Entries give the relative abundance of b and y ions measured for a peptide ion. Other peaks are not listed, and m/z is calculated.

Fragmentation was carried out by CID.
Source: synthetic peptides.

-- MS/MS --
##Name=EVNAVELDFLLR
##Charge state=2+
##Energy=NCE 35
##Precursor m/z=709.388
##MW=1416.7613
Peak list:
229.118 / 1 = b2; 288.203 / 10 = y2; 343.161 / 3 = b3; 401.287 / 8 = y3; 414.198 / 14 = b4; 513.267 / 18 = b5
548.355 / 13 = y4; 595.332 / 8 = y10++; 642.309 / 8 = b6; 663.382 / 27 = y5; 755.393 / 7 = b7; 776.466 / 31 = y6
870.420 / 5 = b8; 905.509 / 100 = y7; 1004.578 / 37 = y8; 1017.489 / 4 = b9; 1075.615 / 7 = y9; 1130.573 / 8 = b10
1189.658 / 12 = y10; 1243.657 / 6 = b11

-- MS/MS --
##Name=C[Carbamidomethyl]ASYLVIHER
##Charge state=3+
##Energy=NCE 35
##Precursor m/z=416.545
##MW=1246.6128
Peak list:
175.119 / 2 = y1; 221.114 / 5 = y3++; 232.075 / 11 = b2; 277.656 / 11 = y4++; 304.162 / 5 = y2; 319.107 / 2 = b3
327.190 / 8 = y5++; 383.732 / 13 = y6++; 441.220 / 21 = y3; 465.264 / 13 = y7++; 472.737 / 2 = b8++; 482.170 / 2 = b4
508.780 / 100 = y8++; 537.258 / 2 = b9++; 544.298 / 12 = y9++; 554.305 / 18 = y4; 595.254 / 8 = b5; 653.373 / 6 = y5
694.323 / 6 = b6; 766.457 / 2 = y6

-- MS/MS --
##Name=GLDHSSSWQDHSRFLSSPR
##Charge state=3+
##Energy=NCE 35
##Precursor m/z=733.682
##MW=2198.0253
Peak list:
255.619 / 1 = b5++; 272.172 / 1 = y2; 286.140 / 1 = b3; 342.651 / 2 = b7++; 359.204 / 2 = y3; 423.199 / 8 = b4
431.748 / 2 = y7++; 446.236 / 3 = y4; 475.264 / 6 = y8++; 499.720 / 2 = b9++; 510.231 / 10 = b5; 543.794 / 74 = y9++
557.233 / 2 = b10++; 559.320 / 3 = y5; 597.263 / 5 = b6; 601.307 / 10 = y10++; 625.763 / 3 = b11++; 665.337 / 18 = y11++
669.279 / 16 = b12++; 684.295 / 5 = b7; 706.388 / 14 = y6; 747.329 / 3 = b13++; 758.376 / 11 = y12++; 801.892 / 22 = y13++
820.864 / 5 = b14++; 845.408 / 56 = y14++; 862.489 / 2 = y7; 870.374 / 4 = b8; 877.406 / 2 = b15++; 888.924 / 100 = y15++
920.922 / 2 = b16++; 949.521 / 3 = y8; 957.454 / 15 = y16++; 964.438 / 2 = b17++; 998.433 / 3 = b9; 1012.964 / 2 = b18++
1014.967 / 11 = y17++; 1086.580 / 2 = y9; 1113.460 / 19 = b10

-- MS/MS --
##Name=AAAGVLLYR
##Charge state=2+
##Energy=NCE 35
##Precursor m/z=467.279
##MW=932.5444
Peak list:
143.081 / 4 = b2; 175.119 / 4 = y1; 214.119 / 5 = b3; 271.140 / 8 = b4; 332.213 / 1 = y5++; 338.182 / 30 = y2
370.208 / 60 = b5; 396.242 / 17 = y7++; 431.761 / 3 = y8++; 451.266 / 39 = y3; 483.293 / 24 = b6; 564.350 / 100 = y4
596.377 / 23 = b7; 663.419 / 11 = y5; 720.440 / 21 = y6; 759.440 / 4 = b8; 791.477 / 25 = y7

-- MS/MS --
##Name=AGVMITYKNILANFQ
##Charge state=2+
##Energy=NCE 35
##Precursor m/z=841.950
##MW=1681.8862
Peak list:
294.145 / 27 = y2; 359.175 / 2 = b4; 408.188 / 15 = y3; 472.259 / 4 = b5; 479.225 / 28 = y4; 555.801 / 6 = y9++
573.307 / 8 = b6; 592.309 / 25 = y5; 602.842 / 2 = b11++; 606.325 / 2 = y10++; 638.360 / 6 = b12++; 662.867 / 3 = y11++
695.382 / 23 = b13++; 705.393 / 14 = y6; 728.387 / 3 = y12++; 736.370 / 9 = b7; 768.916 / 100 = b14++; 777.921 / 6 = y13++
806.432 / 3 = y14++; 819.436 / 27 = y7; 864.465 / 5 = b8; 947.531 / 12 = y8; 978.508 / 5 = b9; 1091.592 / 47 = b10
1110.594 / 14 = y9; 1204.676 / 71 = b11; 1211.642 / 6 = y10; 1275.713 / 43 = b12; 1324.726 / 2 = y11; 1389.756 / 35 = b13
1536.824 / 7 = b14

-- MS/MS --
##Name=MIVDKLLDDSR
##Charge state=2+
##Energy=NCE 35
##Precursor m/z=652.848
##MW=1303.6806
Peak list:
245.132 / 21 = b2; 262.151 / 100 = y2; 344.200 / 13 = b3; 359.690 / 2 = y6++; 377.178 / 50 = y3; 423.738 / 10 = y7++
459.227 / 15 = b4; 481.251 / 5 = y8++; 492.205 / 21 = y4; 522.276 / 1 = b9++; 530.785 / 54 = y9++; 587.322 / 24 = b5
605.289 / 55 = y5; 700.406 / 33 = b6; 718.373 / 72 = y6; 813.490 / 16 = b7; 846.468 / 37 = y7; 928.517 / 55 = b8
961.495 / 37 = y8; 1043.544 / 85 = b9; 1060.563 / 34 = y9; 1130.576 / 2 = b10; 1173.647 / 2 = y10

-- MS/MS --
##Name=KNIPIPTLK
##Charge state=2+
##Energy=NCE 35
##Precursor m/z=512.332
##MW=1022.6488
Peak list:
243.145 / 5 = b2; 260.197 / 2 = y2; 334.721 / 1 = y6++; 356.229 / 19 = b3; 361.245 / 1 = y3; 448.284 / 3 = y8++
453.282 / 2 = b4; 458.297 / 21 = y4; 566.366 / 13 = b5; 571.381 / 2 = y5; 663.419 / 2 = b6; 668.434 / 100 = y6
764.466 / 4 = b7; 781.518 / 21 = y7; 877.551 / 9 = b8; 895.561 / 55 = y8

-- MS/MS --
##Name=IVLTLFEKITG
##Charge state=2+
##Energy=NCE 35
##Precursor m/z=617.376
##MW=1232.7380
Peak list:
213.160 / 21 = b2; 290.171 / 11 = y3; 326.244 / 10 = b3; 404.234 / 2 = y7++; 418.266 / 18 = y4; 427.292 / 24 = b4
454.758 / 2 = y8++; 472.794 / 4 = b8++; 511.300 / 33 = y9++; 529.336 / 8 = b9++; 540.376 / 37 = b5; 547.309 / 27 = y5
560.834 / 17 = y10++; 579.860 / 8 = b10++; 687.444 / 10 = b6; 694.377 / 100 = y6; 807.461 / 47 = y7; 816.487 / 13 = b7
908.509 / 52 = y8; 944.582 / 34 = b8; 1021.593 / 68 = y9; 1120.661 / 5 = y10

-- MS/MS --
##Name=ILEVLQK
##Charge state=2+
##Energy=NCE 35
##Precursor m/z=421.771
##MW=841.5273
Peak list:
147.113 / 1 = y1; 227.175 / 35 = b2; 275.171 / 3 = y2; 356.218 / 7 = b3; 365.229 / 1 = y6++; 388.255 / 6 = y3
455.286 / 4 = b4; 487.324 / 13 = y4; 568.370 / 2 = b5; 616.366 / 100 = y5; 696.429 / 3 = b6; 729.451 / 11 = y6

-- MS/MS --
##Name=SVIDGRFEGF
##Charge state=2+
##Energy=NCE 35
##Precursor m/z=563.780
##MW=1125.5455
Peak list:
166.086 / 2 = y1; 187.108 / 11 = b2; 223.108 / 11 = y2; 300.192 / 7 = b3; 352.150 / 1 = y3; 415.219 / 5 = b4
452.730 / 2 = b8++; 470.730 / 100 = y8++; 472.240 / 4 = b5; 481.241 / 4 = b9++; 499.219 / 3 = y4; 520.264 / 1 = y9++
628.341 / 4 = b6; 655.320 / 2 = y5; 712.341 / 16 = y6; 775.410 / 5 = b7; 827.368 / 35 = y7; 904.452 / 20 = b8
940.452 / 46 = y8; 961.474 / 7 = b9

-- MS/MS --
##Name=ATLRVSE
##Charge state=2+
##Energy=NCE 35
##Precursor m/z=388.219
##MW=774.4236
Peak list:
148.060 / 25 = y1; 173.092 / 35 = b2; 235.092 / 25 = y2; 286.176 / 1 = b3; 302.177 / 5 = y5++; 314.692 / 9 = b6++
334.161 / 9 = y3; 352.701 / 9 = y6++; 442.277 / 15 = b4; 490.262 / 29 = y4; 541.346 / 31 = b5; 603.346 / 100 = y5
628.378 / 46 = b6; 704.394 / 4 = y6

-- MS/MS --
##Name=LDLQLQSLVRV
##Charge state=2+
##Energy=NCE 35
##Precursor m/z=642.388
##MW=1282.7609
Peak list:
229.118 / 52 = b2; 274.187 / 2 = y2; 287.190 / 1 = y5++; 342.202 / 61 = b3; 373.256 / 1 = y3; 470.261 / 13 = b4
471.790 / 23 = y8++; 528.332 / 51 = y9++; 583.345 / 2 = b5; 583.848 / 13 = b10++; 585.846 / 100 = y10++; 711.404 / 6 = b6
798.436 / 4 = b7; 911.520 / 8 = b8; 942.573 / 49 = y8; 1010.588 / 27 = b9; 1055.657 / 10 = y9

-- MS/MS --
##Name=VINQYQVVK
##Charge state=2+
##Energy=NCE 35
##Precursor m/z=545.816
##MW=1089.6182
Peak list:
213.160 / 17 = b2; 246.181 / 6 = y2; 327.203 / 7 = b3; 345.250 / 10 = y3; 382.719 / 3 = y6++; 439.740 / 35 = y7++
455.261 / 7 = b4; 473.308 / 11 = y4; 496.282 / 14 = y8++; 618.325 / 6 = b5; 636.372 / 22 = y5; 746.383 / 6 = b6
764.430 / 13 = y6; 845.452 / 7 = b7; 878.473 / 100 = y7; 944.520 / 13 = b8; 991.557 / 3 = y8

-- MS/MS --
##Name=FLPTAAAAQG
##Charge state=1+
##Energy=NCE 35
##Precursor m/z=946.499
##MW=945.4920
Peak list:
417.209 / 1 = y5; 488.246 / 2 = y6; 530.297 / 3 = b5; 601.334 / 9 = b6; 672.372 / 24 = b7; 686.347 / 34 = y8
743.409 / 49 = b8; 871.467 / 100 = b9